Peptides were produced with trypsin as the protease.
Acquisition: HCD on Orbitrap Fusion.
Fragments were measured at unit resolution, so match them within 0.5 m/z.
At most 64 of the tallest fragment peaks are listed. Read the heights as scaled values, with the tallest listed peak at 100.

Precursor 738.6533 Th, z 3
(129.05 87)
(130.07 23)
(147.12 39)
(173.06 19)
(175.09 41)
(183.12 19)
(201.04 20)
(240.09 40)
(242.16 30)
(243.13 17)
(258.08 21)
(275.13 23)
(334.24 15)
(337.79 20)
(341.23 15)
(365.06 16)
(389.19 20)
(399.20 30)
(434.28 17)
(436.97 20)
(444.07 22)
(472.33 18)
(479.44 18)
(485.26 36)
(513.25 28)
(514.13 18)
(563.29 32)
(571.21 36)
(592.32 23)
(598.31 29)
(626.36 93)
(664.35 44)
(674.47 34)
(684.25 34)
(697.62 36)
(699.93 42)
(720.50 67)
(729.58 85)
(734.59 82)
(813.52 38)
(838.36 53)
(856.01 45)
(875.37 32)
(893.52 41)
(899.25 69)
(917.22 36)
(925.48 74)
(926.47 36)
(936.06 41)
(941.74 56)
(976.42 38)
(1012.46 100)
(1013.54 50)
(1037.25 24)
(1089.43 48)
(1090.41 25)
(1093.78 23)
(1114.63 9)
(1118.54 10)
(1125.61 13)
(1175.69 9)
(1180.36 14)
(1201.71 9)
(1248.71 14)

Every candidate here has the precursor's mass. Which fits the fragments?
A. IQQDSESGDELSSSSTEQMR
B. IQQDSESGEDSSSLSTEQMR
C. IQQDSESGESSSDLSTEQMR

Answer: A

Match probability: 0.99
Marked peaks:
ion	m/z
y9	1012.46
y8	925.48
y7	838.36
y9 iso1	1013.54
b10	1089.43
y5	664.35
y1	175.09
y8 iso1	926.47
b4	485.26
b6-NH3	684.25
y4	563.29
b2	242.16
b10 iso1	1090.41
y3	434.28
y10	1125.61